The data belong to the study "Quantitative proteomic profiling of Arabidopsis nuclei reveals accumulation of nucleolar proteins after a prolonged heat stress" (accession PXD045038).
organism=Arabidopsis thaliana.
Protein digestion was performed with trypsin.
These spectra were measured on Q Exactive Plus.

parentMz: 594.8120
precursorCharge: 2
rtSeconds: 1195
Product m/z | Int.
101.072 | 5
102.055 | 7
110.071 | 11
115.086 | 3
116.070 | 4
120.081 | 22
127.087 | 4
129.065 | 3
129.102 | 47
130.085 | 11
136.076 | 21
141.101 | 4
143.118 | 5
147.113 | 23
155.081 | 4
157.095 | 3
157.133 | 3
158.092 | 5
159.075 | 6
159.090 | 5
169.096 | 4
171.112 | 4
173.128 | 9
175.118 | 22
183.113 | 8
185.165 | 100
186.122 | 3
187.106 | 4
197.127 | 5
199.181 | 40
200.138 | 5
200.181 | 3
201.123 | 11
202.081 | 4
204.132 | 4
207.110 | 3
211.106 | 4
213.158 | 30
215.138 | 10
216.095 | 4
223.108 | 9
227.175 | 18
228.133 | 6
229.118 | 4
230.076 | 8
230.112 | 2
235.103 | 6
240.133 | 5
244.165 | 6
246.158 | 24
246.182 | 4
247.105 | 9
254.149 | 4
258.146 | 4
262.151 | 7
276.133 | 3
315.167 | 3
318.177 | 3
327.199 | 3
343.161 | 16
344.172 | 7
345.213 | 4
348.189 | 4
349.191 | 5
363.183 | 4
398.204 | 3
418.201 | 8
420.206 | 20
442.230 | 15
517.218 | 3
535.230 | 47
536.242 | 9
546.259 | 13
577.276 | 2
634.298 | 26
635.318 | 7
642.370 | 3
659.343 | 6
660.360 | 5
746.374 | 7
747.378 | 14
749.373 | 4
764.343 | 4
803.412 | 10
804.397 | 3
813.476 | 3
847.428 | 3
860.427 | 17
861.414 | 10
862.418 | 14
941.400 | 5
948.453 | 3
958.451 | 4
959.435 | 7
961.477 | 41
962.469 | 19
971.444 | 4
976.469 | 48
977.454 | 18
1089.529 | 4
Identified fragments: E immonium (102.055); y1-H2O (129.102); y1-NH3 (130.085); y1 (147.113); a2 (185.165); b2 (213.158); y2-H2O (258.146); b3 (327.199); y3 (363.183); y4 (420.206); b4 (442.230); y5-H2O (517.218); y5 (535.230); y6 (634.298); y7 (747.378); y8 (862.418); y9-H2O (958.451); y9-NH3 (959.435); y9 (976.469); y10 (1089.529)
Best match: VINDLVN[Deamidated]GSEK - 0.99
PTMs: deamidation on N7
Molecular formula: C50H85N13O20
Monoisotopic mass: 1187.6034 Da
Error: +5.1 ppm
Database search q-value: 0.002
Order not fixed by the main ion series: S9-E10